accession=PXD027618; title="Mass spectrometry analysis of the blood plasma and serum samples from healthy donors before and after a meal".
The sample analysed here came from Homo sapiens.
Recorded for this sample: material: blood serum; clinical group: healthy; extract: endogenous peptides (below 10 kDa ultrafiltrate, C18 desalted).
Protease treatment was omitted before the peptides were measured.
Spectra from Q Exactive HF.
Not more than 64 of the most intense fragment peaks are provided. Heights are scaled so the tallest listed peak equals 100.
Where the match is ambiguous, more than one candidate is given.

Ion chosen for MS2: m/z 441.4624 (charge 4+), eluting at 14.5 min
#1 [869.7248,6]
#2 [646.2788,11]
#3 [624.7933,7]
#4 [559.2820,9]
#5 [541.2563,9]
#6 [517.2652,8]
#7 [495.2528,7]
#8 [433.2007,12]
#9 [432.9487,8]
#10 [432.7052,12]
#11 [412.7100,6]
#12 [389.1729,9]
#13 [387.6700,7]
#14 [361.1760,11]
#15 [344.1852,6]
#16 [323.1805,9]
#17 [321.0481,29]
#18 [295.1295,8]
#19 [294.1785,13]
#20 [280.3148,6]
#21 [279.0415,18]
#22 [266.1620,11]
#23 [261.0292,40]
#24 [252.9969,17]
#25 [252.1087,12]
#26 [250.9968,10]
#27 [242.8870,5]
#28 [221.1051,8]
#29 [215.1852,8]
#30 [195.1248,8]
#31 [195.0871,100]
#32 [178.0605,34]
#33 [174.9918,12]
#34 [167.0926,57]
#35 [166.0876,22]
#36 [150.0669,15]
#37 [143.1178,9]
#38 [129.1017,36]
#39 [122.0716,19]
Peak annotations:
  166.0876 y1 +F
  294.1785 y2 +K
  495.2528 y9^2
  559.2820 y10^2 +Q
  195.0871 b2 +GH
  252.1087 b3 +G
  389.1729 b4 +H
  646.2788 b6 +EQ
  387.6700 b7^2 +Q
  541.2563 b10^2 +HGL
  361.1760 b10^3
  167.0926 a2
  266.1620 internal HK
Plausible peptides:
#1 GHGHEQQHGLGHGHKF 99%
Elemental formula: C76H107N29O21 | Calculated monoisotopic mass: 1761.8196 Da | Mass error: +0.5 ppm | Backbone bonds with an ion: 8 of 15 | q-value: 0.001 | Protein match: Kininogen-1 (KNG1, P01042) | Residues: 462-477 | Residues whose order the peaks leave open: G1-H2, E5-Q6, H8-L10, G11-H14